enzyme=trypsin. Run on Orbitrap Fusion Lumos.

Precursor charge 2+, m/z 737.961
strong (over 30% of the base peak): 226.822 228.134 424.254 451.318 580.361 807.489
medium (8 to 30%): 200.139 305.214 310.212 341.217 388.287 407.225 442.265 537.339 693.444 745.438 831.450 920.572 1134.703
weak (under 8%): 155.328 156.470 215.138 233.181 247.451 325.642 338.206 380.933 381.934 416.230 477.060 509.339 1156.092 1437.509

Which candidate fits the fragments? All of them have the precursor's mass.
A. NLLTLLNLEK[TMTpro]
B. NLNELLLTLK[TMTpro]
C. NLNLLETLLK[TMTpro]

A - NLLTLLNLEK[TMTpro]. Matched b and y ion counts: 9 for A, 2 for B and 2 for C.

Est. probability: 99%
Peaks accounted for:
m/z 200.139: a_2
m/z 215.138: internal LT
m/z 228.134: b_2
m/z 305.214: cleaved tag
m/z 341.217: b_3
m/z 424.254: b_4-H2O
m/z 442.265: b_4
m/z 451.318: y_1
m/z 537.339: b_5-H2O
m/z 580.361: y_2
m/z 693.444: y_3
m/z 807.489: y_4
m/z 920.572: y_5
m/z 1134.703: y_7